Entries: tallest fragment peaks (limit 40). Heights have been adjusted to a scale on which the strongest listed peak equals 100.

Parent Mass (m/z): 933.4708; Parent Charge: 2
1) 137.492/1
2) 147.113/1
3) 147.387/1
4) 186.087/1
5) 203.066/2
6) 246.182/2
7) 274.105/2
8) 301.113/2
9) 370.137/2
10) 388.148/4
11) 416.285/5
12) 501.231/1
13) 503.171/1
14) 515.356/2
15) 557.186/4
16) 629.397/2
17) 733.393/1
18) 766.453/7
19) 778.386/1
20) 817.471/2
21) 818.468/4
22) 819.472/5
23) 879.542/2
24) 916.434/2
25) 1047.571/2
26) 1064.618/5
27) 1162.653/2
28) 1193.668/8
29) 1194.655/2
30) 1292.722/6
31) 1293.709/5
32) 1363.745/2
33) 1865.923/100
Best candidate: SDANDAVENAIHNVGIVK, confident
Molecular formula: C78H128N24O29; Precursor error: -0.5 ppm; Bond coverage: 14 of 17; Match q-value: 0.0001; From protein: Ankyrin-1-like isoform X1 (LOC113497879, A0A7E5VYS0)
Ion assignments: 147.113 y1, 203.066 b2, 246.182 y2, 274.105 b3, 301.113 internal DAN, 370.137 b4-H2O, 388.148 b4, 416.285 y4, 503.171 b5, 515.356 y5, 557.186 b6-NH3, 629.397 y6, 766.453 y7, 879.542 y8, 1064.618 y10, 1193.668 y11, 1292.722 y12, 1363.745 y13, 1865.923 prec

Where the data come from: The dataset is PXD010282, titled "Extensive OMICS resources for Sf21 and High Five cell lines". Species listed for the study: Spodoptera frugiperda and Trichoplusia ni. Conditions of this sample: strain: High Five; material: cells; extract: tryptic peptides, high pH reversed-phase prefractionated; method: MaxQuant Andromeda peak list, HCD FTMS. The protein sample was treated with trypsin for digestion. Fragment peaks have been charge-reduced to 1+ wherever their charge could be determined.